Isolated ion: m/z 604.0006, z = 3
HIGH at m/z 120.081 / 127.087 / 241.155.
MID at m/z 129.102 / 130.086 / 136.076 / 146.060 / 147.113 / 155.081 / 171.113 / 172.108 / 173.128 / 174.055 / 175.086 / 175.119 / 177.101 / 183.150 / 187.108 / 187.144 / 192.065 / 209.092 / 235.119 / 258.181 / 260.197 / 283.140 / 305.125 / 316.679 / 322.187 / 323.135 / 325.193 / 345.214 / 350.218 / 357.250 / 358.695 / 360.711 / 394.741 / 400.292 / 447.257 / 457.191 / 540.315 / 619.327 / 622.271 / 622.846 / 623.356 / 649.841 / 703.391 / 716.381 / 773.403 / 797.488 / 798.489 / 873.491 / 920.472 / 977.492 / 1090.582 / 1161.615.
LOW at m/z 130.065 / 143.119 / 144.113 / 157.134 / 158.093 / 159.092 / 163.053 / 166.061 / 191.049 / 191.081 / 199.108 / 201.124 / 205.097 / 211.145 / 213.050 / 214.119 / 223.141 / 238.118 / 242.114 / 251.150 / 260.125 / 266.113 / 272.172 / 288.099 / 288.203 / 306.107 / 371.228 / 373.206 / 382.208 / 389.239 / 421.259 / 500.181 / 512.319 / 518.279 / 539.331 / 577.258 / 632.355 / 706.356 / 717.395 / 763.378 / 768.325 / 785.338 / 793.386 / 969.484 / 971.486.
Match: [+43.0058]-KQVLHALGFGPTEELK (confidence 0.75); or K[+43.0058]QVLHALGFGPTEELK (confidence 0.15)
The fragments leave the site open.
Protein match: Aminopeptidase (PTSG_02947, F2U3T3) | Location: 739-754 | Taxon: Salpingoeca rosetta
Fragment ions, assuming the first: y1 at 147.113, y2 at 260.197, y3 at 389.239, y4 at 518.279, y5 at 619.327, y6 at 716.381, y6++ at 358.695, y7 at 773.403, y8 at 920.472, y9 at 977.492, y10 at 1090.582, y11 at 1161.615, y12++ at 649.841, b1 at 172.108, b4 at 512.319, b5++ at 325.193, b6++ at 360.711, y1-H2O at 129.102, y1-NH3 at 130.086, y3-H2O at 371.228, b2-NH3 at 283.140, b3-NH3 at 382.208, b5-NH3 at 632.355, b5-NH3++ at 316.679, b6-NH3 at 703.391, b8-NH3 at 873.491, a1 at 144.113, a2 at 272.172, internal-LHA at 322.187, internal-VLH at 350.218, internal-VLHA at 421.259, internal-PTEE at 457.191, imm F at 120.081

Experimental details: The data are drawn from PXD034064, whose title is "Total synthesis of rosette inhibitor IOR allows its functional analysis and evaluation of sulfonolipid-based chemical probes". Proteolytic enzyme: trypsin.